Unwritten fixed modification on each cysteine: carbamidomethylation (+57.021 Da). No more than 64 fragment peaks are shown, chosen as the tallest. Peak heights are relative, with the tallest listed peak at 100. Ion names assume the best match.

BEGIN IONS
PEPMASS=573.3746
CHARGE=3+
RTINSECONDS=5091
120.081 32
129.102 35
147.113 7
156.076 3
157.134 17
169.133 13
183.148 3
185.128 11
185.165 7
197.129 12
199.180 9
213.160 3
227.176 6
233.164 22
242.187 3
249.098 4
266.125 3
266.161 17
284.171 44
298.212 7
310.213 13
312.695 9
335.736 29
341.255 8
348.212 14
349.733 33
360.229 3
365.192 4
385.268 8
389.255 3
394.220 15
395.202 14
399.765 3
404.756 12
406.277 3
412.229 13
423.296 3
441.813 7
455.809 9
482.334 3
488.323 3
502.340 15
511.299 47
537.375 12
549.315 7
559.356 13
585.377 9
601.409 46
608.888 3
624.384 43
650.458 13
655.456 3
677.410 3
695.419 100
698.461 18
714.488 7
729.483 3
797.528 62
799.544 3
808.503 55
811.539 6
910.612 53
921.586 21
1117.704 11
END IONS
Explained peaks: immonium F at 120.081 | y1-18 at 129.102 | y1 at 147.113 | LA-28 internal at 157.134 | VP-28 internal at 169.133 | LA internal at 185.128 | LV-28 internal at 185.165 | VP internal at 197.129 | LL-28 internal at 199.180 | LV internal at 213.160 | LL internal at 227.176 | a2 at 233.164 | LK internal at 242.187 | QH internal at 266.125 | y2-18 at 266.161 | y2 at 284.171 | LLA internal at 298.212 | LVP internal at 310.213 | y5^2 at 312.695 | KLV internal at 341.255 | y6^2 at 348.212 | b6^2 at 349.733 | VQH internal at 365.192 | b3 at 389.255 | y3-18 at 394.220 | y3-17 at 395.202 | y7^2 at 404.756 | y3 at 412.229 | PVLL internal at 423.296 | b8^2 at 455.809 | b4 at 502.340 | y4 at 511.299 | y10^2 at 559.356 | b5 at 601.409 | y11^2 at 608.888 | y5 at 624.384 | y6 at 695.419 | b6 at 698.461 | y13^2 at 729.483 | b7 at 797.528 | y7 at 808.503 | b8 at 910.612 | y8 at 921.586 | y10 at 1117.704
Putative peptide: FLKLVPVLLAIVQHK
P(correct): 0.99
Alternatives: -
Chemical formula: C85H144N20O17
Calculated monoisotopic mass: 1717.1018 Da
Bond coverage: 13 of 14
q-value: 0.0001
Source protein: HEAT repeat-containing protein 1 (Heatr1, G3X9B1)
Taxon: Mus musculus
Measured neutral mass: 1717.102 Da
Order not fixed by the main ion series: F1-L2

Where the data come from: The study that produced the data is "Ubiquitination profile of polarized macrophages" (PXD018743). Sampled organism(s): Mus musculus. The protease used was trypsin. Data were collected with HCD fragmentation on Q Exactive.